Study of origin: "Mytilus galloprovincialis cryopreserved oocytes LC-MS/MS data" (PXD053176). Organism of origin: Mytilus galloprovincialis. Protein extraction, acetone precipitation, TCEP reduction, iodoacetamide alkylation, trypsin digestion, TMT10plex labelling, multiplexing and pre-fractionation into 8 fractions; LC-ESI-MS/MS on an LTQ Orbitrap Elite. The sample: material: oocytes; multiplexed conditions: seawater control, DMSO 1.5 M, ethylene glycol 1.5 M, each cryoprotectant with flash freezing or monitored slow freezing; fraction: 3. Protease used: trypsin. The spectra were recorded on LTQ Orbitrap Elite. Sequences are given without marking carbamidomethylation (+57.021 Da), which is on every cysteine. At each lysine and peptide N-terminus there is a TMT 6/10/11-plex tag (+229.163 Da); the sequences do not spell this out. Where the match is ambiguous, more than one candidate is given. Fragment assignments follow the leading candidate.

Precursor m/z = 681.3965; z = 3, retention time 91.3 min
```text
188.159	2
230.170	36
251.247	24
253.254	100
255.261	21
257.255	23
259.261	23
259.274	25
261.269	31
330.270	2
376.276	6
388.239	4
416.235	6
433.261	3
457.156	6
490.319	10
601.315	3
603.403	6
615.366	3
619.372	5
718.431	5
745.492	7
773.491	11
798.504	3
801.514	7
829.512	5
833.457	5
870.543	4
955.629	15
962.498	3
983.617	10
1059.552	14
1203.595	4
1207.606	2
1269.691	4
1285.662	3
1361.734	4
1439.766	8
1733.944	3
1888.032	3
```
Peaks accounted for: y1 +K (376.276) | y2 +N (490.319) | y3 +I (603.403) | y4 +D (718.431) | y5 +D (833.457) | y6 +E (962.498) | y7 +P (1059.552) | y9 +PL (1269.691) | b2 +GE (416.235) | b3 +K (773.491) | b4 +P (870.543) | b9 (1439.766) | a2 (388.239) | a3 (745.492) | internal-PEDD (457.156) | tag ion (230.170)
Best hit: GEKPLPEDDINK
Certainty: near certain
Modified residues: only the fixed ones; Explained intensity: 30%; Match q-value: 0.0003; Observed mass: 2041.168 Da; Residues whose order the peaks leave open: G1-E2